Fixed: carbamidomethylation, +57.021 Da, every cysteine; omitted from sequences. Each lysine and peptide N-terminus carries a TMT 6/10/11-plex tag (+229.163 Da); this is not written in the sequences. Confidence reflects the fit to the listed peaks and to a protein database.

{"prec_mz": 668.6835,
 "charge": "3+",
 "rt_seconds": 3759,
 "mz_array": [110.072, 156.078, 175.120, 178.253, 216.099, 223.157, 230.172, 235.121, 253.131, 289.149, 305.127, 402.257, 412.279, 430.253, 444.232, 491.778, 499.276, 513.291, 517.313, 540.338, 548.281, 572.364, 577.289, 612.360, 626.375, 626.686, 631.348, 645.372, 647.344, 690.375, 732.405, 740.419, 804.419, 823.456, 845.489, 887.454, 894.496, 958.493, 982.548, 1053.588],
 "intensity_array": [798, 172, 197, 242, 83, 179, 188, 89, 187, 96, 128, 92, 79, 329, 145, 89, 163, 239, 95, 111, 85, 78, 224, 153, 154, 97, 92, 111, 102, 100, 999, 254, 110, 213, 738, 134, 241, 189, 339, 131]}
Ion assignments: 175.12: y1, 517.31: y4, 645.37: y5, 732.41: y6, 845.49: y7, 982.55: y8, 491.78: y8++, 1053.59: y9, 430.25: b2, 577.29: b3, 690.38: b4, 804.42: b5, 513.29: b3-CH4SO, 626.38: b4-CH4SO, 740.42: b5-CH4SO, 887.45: b6-CH4SO, 958.49: b7-CH4SO, 402.26: a2, 216.10: int. SQ, 110.07: imm. H, 230.17: cleaved tag
Best match: AEM[Oxidation]INM[Oxidation]AHISQTQIR - high
Mods: oxidation on M3 and oxidation on M6
Theoretical neutral mass: 2003.0131 Da
Error: +7.8 ppm
Share of listed intensity explained: 68%
Bonds covered: 11 of 14
Protein's organism: Desulfitobacterium hafniense
Neutral mass: 2003.029 Da

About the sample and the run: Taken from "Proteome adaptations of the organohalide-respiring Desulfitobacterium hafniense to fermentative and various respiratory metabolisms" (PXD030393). Taxonomy: Desulfitobacterium hafniense DCB-2. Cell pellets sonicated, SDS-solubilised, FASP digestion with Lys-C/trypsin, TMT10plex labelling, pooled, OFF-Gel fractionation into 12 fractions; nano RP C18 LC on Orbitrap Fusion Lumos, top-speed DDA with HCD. Recorded for this sample: strain: DCB-2; material: cells; extract: OFF-Gel peptide fraction; fraction: 10. The peptides result from digestion with trypsin. Run on Orbitrap Fusion Lumos, fragmented with HCD.